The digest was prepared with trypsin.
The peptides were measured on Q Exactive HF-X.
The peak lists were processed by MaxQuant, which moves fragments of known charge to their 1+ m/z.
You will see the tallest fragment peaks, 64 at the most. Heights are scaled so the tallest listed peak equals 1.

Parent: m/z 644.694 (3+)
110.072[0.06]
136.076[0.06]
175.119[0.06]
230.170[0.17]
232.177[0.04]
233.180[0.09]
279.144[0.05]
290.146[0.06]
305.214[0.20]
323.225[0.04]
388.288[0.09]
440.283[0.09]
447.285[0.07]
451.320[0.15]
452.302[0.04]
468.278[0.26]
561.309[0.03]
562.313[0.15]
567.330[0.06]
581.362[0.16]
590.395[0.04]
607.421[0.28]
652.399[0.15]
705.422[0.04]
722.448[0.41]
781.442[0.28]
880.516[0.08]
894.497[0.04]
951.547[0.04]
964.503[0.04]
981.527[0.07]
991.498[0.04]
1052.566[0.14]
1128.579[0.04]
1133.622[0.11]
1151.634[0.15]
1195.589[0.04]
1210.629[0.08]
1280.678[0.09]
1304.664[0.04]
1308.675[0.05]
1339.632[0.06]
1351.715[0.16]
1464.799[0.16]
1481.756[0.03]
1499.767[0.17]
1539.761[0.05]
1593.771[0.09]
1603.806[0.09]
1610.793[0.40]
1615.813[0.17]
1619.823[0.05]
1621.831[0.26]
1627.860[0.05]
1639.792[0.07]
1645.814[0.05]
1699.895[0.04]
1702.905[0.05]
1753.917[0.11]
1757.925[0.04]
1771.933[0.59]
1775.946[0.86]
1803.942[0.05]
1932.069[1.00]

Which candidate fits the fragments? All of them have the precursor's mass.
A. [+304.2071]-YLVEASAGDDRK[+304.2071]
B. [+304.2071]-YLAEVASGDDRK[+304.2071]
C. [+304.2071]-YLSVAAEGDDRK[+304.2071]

It's B: [+304.2071]-YLAEVASGDDRK[+304.2071].

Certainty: high, 99%
Peaks accounted for: 136.076: imm(Y), 305.214: whole tag, 440.283: a1, 451.320: y1, 468.278: b1, 581.362: b2, 590.395: y2-NH3, 607.421: y2, 652.399: b3, 705.422: y3-NH3, 722.448: y3, 781.442: b4, 880.516: b5, 894.497: y5, 951.547: b6, 964.503: y6-NH3, 981.527: y6, 1052.566: y7, 1133.622: y8-H2O, 1151.634: y8, 1210.629: b9, 1280.678: y9, 1351.715: y10, 1464.799: y11, 1481.756: b11, 1932.069: p